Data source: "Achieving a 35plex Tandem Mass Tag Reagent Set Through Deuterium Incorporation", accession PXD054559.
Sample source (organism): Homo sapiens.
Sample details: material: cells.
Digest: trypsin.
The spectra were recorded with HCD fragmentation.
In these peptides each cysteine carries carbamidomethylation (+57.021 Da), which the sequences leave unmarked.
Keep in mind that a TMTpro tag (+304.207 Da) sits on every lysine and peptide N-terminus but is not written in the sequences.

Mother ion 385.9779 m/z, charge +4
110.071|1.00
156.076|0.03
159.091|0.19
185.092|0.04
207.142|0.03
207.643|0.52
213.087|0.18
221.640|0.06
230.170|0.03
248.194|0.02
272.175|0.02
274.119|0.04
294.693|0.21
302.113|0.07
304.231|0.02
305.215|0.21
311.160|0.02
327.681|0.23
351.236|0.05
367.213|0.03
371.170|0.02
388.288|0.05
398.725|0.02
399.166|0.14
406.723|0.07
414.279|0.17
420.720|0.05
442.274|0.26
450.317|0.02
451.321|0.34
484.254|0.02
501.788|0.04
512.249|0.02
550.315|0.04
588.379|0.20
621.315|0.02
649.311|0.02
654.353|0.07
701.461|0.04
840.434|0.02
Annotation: 451.321 y1 +K | 588.379 y2 +H | 294.693 y2++ | 701.461 y3 +L | 351.236 y3++ | 501.788 y5++ +DW | 550.315 y6++ +P | 367.213 y6+++ | 442.274 b1 +H | 221.640 b1++ | 654.353 b3 +PD | 327.681 b3++ | 840.434 b4 +W | 420.720 b4++ | 414.279 a1 | 185.092 int. PD-CO | 213.087 int. PD | 274.119 int. DW-CO | 302.113 int. DW | 399.166 int. PDW | 512.249 int. PDWL | 649.311 int. PDWLH | 110.071 imm(H) | 159.091 imm(W) | 305.215 cleaved tag
Potential peptides:
1) HPDWLHK, 99%
Formula: C60[13C]14H111N15[15N]4O16
Calculated monoisotopic mass: 1539.8807 Da
Precursor error: +1.1 ppm
Matched intensity: 80%
Bonds covered: 6 of 6
Protein's organism: Homo sapiens
Neutral mass: 1539.882 Da
Residues whose order the peaks leave open: none